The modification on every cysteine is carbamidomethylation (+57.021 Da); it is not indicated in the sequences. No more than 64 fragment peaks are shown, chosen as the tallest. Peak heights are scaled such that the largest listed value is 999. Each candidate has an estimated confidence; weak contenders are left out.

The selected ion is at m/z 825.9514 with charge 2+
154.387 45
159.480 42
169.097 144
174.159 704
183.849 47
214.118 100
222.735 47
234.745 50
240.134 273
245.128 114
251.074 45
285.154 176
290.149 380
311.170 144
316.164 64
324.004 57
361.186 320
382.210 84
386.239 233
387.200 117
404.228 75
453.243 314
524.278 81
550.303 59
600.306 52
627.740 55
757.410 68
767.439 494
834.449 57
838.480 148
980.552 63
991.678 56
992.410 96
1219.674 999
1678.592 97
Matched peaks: 169.097 is internal-AP | 214.118 is internal-AAA | 240.134 is internal-AAP | 285.154 is internal-AAAA | 290.149 is b(3)+ | 311.170 is internal-AAAP | 361.186 is b(4)+ | 382.210 is internal-PAAAA | 386.239 is y(4)+ | 453.243 is internal-PAAAAA | 600.306 is b(7)+ | 767.439 is y(9)+ | 838.480 is y(10)+ | 980.552 is y(12)+ | 1219.674 is y(15)+
First choice: FAAAAPAAAAAPAAAAPAAK
Conf.: 90%
Lower-ranked matches: none
Formula: C75H119N21O21; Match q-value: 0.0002; Protein match: Large ribosomal subunit protein uL10 (rplp-0, Q93572)

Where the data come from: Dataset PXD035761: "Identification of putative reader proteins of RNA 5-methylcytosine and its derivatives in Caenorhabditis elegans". Sample organism: Caenorhabditis elegans. enzyme=trypsin. Measured on Q Exactive. Processing: isotope clusters collapsed and converted to charge 1; other peaks left as measured.